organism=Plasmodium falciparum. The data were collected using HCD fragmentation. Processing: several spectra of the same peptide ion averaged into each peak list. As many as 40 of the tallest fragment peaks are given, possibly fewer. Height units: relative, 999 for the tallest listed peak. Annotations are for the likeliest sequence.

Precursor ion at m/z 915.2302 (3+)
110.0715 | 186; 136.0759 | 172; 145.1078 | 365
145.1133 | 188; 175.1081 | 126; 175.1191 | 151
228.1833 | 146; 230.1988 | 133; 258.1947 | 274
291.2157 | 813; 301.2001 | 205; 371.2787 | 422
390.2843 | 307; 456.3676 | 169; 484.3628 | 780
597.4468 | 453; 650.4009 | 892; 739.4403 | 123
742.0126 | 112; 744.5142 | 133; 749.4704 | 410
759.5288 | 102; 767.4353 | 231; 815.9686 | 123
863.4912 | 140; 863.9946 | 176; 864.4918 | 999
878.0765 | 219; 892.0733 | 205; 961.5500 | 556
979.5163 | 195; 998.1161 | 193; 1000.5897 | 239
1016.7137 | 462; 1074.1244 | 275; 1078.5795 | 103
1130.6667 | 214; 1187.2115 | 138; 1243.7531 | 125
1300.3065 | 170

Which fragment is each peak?
y1 (291.2157), y2 (390.2843), y4 (650.4009), y5 (749.4704), y6 (864.4918), y7 (961.5500), y10^2+ (767.4353), y11^2+ (815.9686), y13^2+ (1000.5897), y14^2+ (1074.1244), y15^2+ (1130.6667), y16^2+ (1187.2115), y17^2+ (1243.7531), b1 (258.1947), b2 (371.2787), b3 (484.3628), b4 (597.4468), b5 (744.5142), b6 (1016.7137), b9^2+ (742.0126), b11^2+ (892.0733), b13^2+ (998.1161), a1 (230.1988), a3 (456.3676), imm(H) (110.0715), imm(Y) (136.0759), cleaved tag (145.1078)

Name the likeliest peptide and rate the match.
(itraq4)-ILLLFK(itraq4)PPK(itraq4)YHPDVPYVK(itraq4) - 99%

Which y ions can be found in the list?
y1, y2, y4, y5, y6, y7, y10, y11, y13, y14, y15, y16 and y17.